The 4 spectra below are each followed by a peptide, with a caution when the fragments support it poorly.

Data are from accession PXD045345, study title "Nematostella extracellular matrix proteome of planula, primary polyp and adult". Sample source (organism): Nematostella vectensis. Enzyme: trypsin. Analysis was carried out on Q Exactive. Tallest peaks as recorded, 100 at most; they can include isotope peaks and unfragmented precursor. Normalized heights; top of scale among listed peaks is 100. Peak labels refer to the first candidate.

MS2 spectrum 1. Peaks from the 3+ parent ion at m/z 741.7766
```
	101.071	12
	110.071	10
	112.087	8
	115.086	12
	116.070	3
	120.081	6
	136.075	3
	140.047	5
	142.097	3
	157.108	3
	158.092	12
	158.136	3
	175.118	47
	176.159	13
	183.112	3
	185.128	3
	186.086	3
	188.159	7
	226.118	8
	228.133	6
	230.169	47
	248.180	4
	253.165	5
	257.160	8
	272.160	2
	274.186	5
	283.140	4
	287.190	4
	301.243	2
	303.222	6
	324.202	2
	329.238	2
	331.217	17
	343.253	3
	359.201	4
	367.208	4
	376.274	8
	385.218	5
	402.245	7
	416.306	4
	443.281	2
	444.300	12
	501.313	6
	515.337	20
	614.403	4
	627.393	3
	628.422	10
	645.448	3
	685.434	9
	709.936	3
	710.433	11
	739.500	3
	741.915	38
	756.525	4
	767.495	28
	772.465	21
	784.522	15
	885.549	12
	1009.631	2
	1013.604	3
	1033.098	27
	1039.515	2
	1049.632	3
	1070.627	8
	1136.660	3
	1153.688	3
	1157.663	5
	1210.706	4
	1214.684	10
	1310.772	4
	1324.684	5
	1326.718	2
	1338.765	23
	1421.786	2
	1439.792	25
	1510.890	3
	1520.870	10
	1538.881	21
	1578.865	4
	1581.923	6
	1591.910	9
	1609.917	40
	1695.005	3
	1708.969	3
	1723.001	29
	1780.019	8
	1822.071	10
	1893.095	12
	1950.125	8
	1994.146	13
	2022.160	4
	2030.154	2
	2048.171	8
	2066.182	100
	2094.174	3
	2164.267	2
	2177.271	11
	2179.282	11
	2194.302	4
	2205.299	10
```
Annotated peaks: no assignments
Best match: no confident match

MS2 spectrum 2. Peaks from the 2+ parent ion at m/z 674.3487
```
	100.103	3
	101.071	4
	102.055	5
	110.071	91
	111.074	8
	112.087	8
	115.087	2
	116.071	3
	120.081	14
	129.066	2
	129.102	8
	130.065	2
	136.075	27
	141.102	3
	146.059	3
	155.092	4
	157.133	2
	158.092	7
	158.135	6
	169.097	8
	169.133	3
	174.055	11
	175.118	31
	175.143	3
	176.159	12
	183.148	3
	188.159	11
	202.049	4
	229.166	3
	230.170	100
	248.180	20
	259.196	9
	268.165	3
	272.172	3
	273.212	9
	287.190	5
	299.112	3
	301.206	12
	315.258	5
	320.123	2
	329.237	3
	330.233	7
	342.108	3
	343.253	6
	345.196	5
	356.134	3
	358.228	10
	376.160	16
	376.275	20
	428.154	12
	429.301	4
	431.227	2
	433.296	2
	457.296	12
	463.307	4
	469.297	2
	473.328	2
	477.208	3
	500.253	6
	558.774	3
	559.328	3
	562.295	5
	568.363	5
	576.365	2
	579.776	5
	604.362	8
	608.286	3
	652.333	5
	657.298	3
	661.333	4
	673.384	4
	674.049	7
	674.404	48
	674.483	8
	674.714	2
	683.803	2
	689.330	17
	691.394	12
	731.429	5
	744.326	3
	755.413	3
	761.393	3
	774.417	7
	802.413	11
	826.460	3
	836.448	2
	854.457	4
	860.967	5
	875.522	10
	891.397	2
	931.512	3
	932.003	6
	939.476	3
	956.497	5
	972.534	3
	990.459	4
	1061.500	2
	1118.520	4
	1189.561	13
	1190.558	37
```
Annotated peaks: tag ion (230.17) | y1 (175.12) | immonium Y (136.08) | y2-NH3 (376.16) | immonium F (120.08) | b5 (691.39) | b3 (457.30) | b2 (358.23) | a1 (259.20) | immonium R-NH3 (112.09) | b4 (604.36) | y1-NH3 (158.09) | a2 (330.23) | b1 (287.19) | b6 (854.46) | y7 (990.46) | a3 (429.30) | a6 (826.46) | y4 (657.30) | y3-NH3 (477.21) | y5 (744.33) | y6 (891.40) | y8 (1061.50) | b6-H2O (836.45) | a4 (576.37)
Best match: [TMT6plex]-GAVFSYTW[Dioxidation]R
Assignment confidence: 90%
Calculated mass: 1346.6822 Da | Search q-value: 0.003

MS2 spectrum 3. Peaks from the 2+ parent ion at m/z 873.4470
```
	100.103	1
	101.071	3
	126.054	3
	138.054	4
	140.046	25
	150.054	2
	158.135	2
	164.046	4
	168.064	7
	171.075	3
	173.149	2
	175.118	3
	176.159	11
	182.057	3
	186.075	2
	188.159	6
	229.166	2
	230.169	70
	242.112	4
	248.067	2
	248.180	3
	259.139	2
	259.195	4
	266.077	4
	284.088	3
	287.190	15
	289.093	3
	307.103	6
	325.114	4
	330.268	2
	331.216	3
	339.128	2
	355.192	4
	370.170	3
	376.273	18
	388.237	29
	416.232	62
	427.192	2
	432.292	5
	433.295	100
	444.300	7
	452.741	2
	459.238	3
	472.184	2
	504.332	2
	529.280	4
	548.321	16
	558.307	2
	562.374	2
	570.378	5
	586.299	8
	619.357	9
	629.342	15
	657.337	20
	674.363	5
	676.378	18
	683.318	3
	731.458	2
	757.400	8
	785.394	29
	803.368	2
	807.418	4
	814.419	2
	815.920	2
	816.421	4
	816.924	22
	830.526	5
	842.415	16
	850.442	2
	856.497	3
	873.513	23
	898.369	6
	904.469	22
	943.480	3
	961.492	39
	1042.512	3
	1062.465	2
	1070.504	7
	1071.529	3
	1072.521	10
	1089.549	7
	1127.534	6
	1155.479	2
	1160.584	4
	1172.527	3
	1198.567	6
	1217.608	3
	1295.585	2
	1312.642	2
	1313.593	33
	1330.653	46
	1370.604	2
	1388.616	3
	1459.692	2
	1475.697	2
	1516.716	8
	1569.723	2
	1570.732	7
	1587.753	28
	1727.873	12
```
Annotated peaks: y2 (433.30) | tag ion (230.17) | b2 (416.23) | y12 (1330.65) | y8 (961.49) | b12 (1313.59) | a2 (388.24) | b6 (785.39) | y7 (904.47) | b5 (657.34) | y5 (676.38) | y1 (376.27) | y3 (548.32) | b7 (842.42) | b1 (287.19) | a5 (629.34) | y9-NH3 (1072.52) | y4 (619.36) | b4 (586.30) | a6 (757.40) | b9 (1070.50) | y9 (1089.55) | b10 (1127.53) | b11 (1198.57) | y6 (807.42) | y10 (1160.58) | internal P[Oxidation]GA (242.11) | b3 (529.28) | a1 (259.20) | internal P[Oxidation]GAQ (370.17) | a9 (1042.51) | internal P[Oxidation]G (171.08) | y11 (1217.61) | y8-H2O (943.48) | immonium Q (101.07) | y9-H2O (1071.53) | y12-H2O (1312.64) | a4 (558.31) | b12-H2O (1295.59) | y13 (1459.69) | y7 2+ (452.74) | b13 (1370.60) | internal PMGAD (472.18) | internal P[Oxidation]GAQG (427.19) | a7 (814.42)
Best match: [TMT6plex]-GEP[Oxidation]GAQGPMGADGK[TMT6plex]
Assignment confidence: 99%
Calculated mass: 1744.8820 Da

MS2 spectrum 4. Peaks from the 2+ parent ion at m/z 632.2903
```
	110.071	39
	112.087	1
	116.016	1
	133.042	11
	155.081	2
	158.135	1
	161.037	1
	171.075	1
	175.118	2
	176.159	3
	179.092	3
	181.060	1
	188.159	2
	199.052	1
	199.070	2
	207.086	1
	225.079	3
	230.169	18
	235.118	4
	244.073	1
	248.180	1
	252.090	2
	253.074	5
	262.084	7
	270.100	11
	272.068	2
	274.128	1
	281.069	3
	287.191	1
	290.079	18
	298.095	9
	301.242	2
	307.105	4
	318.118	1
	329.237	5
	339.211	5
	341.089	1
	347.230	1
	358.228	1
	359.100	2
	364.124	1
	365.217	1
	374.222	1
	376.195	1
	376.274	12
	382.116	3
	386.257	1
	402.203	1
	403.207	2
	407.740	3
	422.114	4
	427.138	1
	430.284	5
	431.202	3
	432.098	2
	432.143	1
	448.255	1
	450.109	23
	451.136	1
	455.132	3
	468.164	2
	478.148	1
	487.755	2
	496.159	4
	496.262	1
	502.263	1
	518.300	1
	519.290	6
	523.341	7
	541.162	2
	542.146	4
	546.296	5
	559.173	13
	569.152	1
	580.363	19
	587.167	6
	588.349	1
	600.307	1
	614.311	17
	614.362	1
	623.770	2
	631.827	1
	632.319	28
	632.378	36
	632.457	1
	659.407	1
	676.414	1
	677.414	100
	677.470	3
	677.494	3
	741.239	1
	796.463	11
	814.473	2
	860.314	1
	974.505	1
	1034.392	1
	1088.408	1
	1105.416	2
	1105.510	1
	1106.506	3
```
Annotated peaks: y4 (677.41) | immonium H (110.07) | b3 (450.11) | y3 (580.36) | tag ion (230.17) | b2 (290.08) | a4 (559.17) | y1 (376.27) | a1 (133.04) | internal C[Carbamidomethyl]H-CO (270.10) | internal C[Carbamidomethyl]H (298.10) | y2 (523.34) | a2 (262.08) | b4 (587.17) | y4 2+ (339.21) | internal HP (235.12) | a3 (422.11) | y5 2+ (407.74) | y6 2+ (487.76) | b2-H2O (272.07) | y5 (814.47) | b3-H2O (432.10) | internal PG (155.08) | internal EC[Carbamidomethyl]H (427.14) | y6 (974.51) | y4-H2O (659.41) | b6 (741.24) | b4-H2O (569.15)
Best match: C[Carbamidomethyl]EC[Carbamidomethyl]HPGFK[TMT6plex]
Assignment confidence: 99%
Calculated mass: 1262.5739 Da | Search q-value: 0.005